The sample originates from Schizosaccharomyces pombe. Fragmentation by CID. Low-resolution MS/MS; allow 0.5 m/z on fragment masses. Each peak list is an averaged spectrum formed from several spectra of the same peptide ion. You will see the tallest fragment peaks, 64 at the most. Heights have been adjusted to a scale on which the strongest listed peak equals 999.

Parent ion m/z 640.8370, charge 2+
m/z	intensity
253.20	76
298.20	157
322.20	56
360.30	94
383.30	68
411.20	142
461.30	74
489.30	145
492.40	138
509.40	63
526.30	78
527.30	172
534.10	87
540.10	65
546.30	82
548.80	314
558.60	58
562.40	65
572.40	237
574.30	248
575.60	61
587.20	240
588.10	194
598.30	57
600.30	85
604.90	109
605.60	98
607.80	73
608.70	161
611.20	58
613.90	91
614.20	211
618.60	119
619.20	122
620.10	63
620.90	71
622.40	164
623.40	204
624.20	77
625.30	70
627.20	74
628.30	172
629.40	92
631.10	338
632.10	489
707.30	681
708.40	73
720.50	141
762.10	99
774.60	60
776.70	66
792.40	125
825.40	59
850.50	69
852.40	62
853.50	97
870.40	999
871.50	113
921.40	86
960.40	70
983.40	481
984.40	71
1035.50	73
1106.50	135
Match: ALILYAM[Oxidation]ENAR (99%)
Formula: C56H93N15O17S; Theoretical neutral mass: 1279.6595 Da; Intensity explained: 52%; Bonds covered: 8 of 10; From protein: CRAL-TRIO domain-containing protein C365.01 (SPBC365.01, Q9UUC2); Residues: 140-150; Residues the ladder does not order: A1-L2, A6-M7
Ion assignments: b3+ (298.20), y3+ (360.30), a4+ (383.30), b4+ (411.20), y4+ (489.30), y8++ (492.40), a5+ (546.30), y9++ (548.80), b5+ (574.30), y5-NH3+ (619.20), y5-NH3+ isotope (620.10), parent-H2O++ (632.10), y6+ (707.30), y6+ isotope (708.40), b7+ (792.40), y7-H2O+ (852.40), y7+ (870.40), y7+ isotope (871.50), b8+ (921.40), y8+ (983.40), y8+ isotope (984.40), b9+ (1035.50), b10+ (1106.50)